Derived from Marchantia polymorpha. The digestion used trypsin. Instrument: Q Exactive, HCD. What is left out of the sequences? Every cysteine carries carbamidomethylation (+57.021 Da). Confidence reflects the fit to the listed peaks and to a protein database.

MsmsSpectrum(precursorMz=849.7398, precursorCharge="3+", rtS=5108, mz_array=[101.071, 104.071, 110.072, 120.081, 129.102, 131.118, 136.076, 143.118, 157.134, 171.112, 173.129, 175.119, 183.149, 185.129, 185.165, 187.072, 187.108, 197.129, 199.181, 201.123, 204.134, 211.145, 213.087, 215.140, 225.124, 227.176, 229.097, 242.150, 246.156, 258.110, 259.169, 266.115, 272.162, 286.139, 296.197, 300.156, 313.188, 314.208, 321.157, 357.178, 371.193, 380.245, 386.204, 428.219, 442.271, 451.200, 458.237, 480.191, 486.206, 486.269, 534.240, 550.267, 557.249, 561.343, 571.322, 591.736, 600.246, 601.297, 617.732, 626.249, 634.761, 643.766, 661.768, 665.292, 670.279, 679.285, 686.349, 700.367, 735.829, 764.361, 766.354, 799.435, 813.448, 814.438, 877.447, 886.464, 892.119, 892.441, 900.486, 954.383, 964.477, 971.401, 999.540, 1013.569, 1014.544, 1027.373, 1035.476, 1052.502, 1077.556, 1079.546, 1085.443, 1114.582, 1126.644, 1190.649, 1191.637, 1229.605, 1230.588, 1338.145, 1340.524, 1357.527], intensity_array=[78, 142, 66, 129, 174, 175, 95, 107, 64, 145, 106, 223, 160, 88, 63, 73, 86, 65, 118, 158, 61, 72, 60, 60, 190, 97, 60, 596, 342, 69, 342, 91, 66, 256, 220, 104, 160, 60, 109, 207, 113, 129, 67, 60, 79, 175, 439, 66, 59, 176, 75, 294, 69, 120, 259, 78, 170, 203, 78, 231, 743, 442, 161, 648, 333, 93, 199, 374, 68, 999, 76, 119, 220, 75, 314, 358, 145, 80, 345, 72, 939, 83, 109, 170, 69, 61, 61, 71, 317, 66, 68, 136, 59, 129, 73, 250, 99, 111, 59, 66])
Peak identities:
101.071 immonium Q
175.119 y1
225.124 b2-NH3
242.150 b2
272.162 internal-SAL
296.197 internal-LLS-H2O
313.188 b3
314.208 internal-LLS
386.204 internal-NSAL
428.219 b4
451.200 y3
486.269 y4-CH4SO
550.267 y4
557.249 b5
601.297 y5-CH4SO
665.292 y5
700.367 y6-CH4SO
764.361 y6
813.448 y7-CH4SO
877.447 y7
900.486 y8-CH4SO
954.383 b9-NH3
964.477 y8
971.401 b9
1013.569 y9-CH4SO
1077.556 y9
1085.443 b10
1126.644 y10-CH4SO
1190.649 y10
1340.524 b13-NH3
What it could be:
#1 LQADENDNANNSALLSLVDVM(ox)ER | 0.99
Mods: oxidation on M21
Formula: C103H171N31O42S
Calculated monoisotopic mass: 2546.1919 Da
Share of listed intensity explained: 43%
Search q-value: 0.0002